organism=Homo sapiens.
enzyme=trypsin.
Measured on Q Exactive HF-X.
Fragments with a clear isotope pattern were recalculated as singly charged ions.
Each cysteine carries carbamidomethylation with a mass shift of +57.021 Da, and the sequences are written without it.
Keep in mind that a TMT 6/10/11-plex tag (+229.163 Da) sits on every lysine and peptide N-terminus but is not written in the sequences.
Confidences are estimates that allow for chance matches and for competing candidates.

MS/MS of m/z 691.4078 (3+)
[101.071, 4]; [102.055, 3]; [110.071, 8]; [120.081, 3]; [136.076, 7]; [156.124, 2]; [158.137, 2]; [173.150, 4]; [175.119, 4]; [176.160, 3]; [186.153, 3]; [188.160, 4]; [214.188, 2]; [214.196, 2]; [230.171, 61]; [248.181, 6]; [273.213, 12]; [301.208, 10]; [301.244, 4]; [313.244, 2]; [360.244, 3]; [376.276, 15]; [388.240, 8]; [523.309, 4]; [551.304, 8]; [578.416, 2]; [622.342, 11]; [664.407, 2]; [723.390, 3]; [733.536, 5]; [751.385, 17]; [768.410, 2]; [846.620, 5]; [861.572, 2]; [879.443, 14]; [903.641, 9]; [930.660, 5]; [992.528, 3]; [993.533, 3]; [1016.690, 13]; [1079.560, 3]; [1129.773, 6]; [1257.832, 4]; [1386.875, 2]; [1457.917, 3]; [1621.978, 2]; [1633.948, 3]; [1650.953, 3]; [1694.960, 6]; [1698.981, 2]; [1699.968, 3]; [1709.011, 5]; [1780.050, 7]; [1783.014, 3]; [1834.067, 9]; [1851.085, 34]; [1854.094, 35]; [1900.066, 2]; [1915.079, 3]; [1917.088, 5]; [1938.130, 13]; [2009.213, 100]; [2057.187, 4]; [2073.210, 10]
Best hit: ASYAEQLSM(ox)LKK - near certain
Modifications: oxidation on M9
Precursor error: +2.9 ppm
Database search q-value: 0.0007
Species: Homo sapiens
Order not fixed by the main ion series: none
Fragment assignments:
cleaved tag 230.171
b5 751.385
y1 376.276
b6 879.443
y5-CH4SO 1016.690
a1 273.213
b4 622.342
b1 301.208
b3 551.304
b2 388.240
Y immonium 136.076
y6-CH4SO 1129.773
y2 733.536
y3 846.620
a3 523.309
Q immonium 101.071
y7-CH4SO 1257.832
y9-CH4SO 1457.917
E immonium 102.055
b8 1079.560
b7+i 993.533
a5 723.390
a2 360.244
b7 992.528
y8-CH4SO 1386.875